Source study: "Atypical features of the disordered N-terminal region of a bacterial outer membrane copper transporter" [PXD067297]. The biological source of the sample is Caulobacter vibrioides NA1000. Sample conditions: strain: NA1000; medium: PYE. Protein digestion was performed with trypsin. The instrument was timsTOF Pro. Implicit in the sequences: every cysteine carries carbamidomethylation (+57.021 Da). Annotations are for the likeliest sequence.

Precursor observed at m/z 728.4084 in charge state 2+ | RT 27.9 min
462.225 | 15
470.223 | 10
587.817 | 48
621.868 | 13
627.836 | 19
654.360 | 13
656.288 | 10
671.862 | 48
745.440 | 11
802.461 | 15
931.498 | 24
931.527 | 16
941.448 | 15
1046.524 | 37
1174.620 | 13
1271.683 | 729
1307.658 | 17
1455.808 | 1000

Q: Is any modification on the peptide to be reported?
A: No, there is none to report.

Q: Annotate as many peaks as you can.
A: 1271.68 is y12; 587.82 is y11++; 671.86 is y13++; 1046.52 is y10; 931.50 is y9; 627.84 is y12-NH3++; 802.46 is y8; 1174.62 is y11; 745.44 is y7; 656.29 is int PKDEGE; 470.22 is int PKDE

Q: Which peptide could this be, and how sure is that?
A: LAPKDEGELATALK, probability 99%